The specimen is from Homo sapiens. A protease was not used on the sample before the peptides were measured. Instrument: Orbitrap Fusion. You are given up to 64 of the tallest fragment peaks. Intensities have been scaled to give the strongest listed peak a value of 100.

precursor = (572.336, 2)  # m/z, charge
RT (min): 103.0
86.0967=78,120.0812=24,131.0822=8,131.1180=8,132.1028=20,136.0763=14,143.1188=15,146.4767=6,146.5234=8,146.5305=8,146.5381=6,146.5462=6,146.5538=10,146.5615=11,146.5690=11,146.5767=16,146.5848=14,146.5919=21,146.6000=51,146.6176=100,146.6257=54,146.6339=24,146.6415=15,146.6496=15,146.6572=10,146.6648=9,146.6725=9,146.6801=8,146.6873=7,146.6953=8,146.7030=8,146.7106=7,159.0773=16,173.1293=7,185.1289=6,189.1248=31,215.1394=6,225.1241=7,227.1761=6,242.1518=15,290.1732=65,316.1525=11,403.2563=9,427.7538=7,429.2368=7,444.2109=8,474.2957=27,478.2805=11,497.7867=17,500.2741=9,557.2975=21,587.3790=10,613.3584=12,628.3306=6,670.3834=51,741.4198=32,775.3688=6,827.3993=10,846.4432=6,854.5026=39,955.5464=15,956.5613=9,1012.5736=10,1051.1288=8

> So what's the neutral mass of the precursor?
Neutral mass = 2 × (m/z − 1.00728) = 1142.657 Da.

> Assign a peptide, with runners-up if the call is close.
LQSDIIAITGL
Confidence in the match: confident

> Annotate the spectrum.
mz,ion
86.0967,Imm-L/I
132.1028,y1
189.1248,y2
225.1241,b2-NH3
242.1518,b2
290.1732,y3
316.1525,int SDI
403.2563,y4
429.2368,int SDII
444.2109,b4
474.2957,y5
557.2975,b5
587.3790,y6
670.3834,b6
741.4198,b7
854.5026,b8
955.5464,b9
1012.5736,b10